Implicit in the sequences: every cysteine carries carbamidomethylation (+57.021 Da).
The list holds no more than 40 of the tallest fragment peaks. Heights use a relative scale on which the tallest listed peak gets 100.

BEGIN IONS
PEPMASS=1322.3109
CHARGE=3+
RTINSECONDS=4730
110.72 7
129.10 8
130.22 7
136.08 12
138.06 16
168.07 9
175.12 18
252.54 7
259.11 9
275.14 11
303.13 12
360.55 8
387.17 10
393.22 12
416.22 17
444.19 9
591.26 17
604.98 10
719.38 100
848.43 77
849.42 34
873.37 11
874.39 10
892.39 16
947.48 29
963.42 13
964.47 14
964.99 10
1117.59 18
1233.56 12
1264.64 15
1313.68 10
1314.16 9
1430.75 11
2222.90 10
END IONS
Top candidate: [Acetyl]-ALCGFTEAAAQAAYLVGVSDPNSQAGQQGLVEPTQFAR - possible
Marked peaks: 136.08 is imm Y | 175.12 is y_1 | 387.17 is b_3 | 393.22 is y_3 | 444.19 is b_4 | 591.26 is b_5 | 719.38 is y_6 | 848.43 is y_7 | 874.39 is b_8-H2O | 892.39 is b_8 | 947.48 is y_8 | 963.42 is b_9 | 964.47 is y_18²⁺ | 1117.59 is y_10 | 1233.56 is b_12 | 1430.75 is y_13

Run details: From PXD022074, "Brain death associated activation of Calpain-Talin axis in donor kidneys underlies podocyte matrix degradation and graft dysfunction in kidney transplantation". Sample organism: Homo sapiens. Sample conditions: run type: fraction series; material: kidney cortex biopsy, pooled; fraction: gel slice 04. The protease used was trypsin. Mass spectrometer used: Q Exactive HF.